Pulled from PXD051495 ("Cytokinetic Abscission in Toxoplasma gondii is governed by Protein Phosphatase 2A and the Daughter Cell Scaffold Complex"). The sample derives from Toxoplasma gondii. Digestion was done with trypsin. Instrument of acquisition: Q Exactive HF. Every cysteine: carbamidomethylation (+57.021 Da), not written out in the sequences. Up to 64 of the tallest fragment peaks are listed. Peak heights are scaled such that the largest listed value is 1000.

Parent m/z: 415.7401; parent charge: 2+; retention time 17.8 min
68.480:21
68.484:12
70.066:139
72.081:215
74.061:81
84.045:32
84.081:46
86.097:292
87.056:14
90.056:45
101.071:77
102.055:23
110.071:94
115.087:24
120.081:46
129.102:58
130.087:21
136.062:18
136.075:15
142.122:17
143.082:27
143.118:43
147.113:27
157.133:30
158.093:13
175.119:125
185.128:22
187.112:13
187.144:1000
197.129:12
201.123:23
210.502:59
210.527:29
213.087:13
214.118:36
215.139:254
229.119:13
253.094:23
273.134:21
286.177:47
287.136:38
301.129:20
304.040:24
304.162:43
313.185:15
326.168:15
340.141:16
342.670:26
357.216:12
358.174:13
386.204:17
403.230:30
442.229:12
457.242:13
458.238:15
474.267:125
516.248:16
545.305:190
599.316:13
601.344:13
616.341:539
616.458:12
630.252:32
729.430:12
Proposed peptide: TLAAAVER (confidence 0.99)
Elemental formula: C35H63N11O12
Calculated monoisotopic mass: 829.4658 Da
Mass error: -0.1 ppm
Explained intensity: 76%
Bond coverage: 7 of 7
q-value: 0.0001
Protein: Rhoptry protein ROP9 (ROP9, S8F3X8)
Protein positions: 145-152
Neutral mass: 829.466 Da
Order not shown by the fragments: none
Peak annotations: {"y1": 175.119, "y2": 304.162, "y3": 403.230, "y4": 474.267, "y5": 545.305, "y6": 616.341, "y7": 729.430, "b2": 215.139, "b3": 286.177, "b4": 357.216, "y1-NH3": 158.093, "y2-NH3": 287.136, "y3-NH3": 386.204, "y4-NH3": 457.242, "y6-NH3": 599.316, "b2-H2O": 197.129, "a1": 74.061, "a2": 187.144, "internal AA-CO": 115.087, "internal AA": 143.082, "internal LA-CO": 157.133, "internal LA": 185.128, "internal VE-CO": 201.123, "internal AAA": 214.118, "internal VE": 229.119, "internal AAAV": 313.185, "imm V": 72.081, "imm E-H2O": 84.045, "imm L/I": 86.097, "imm E": 102.055}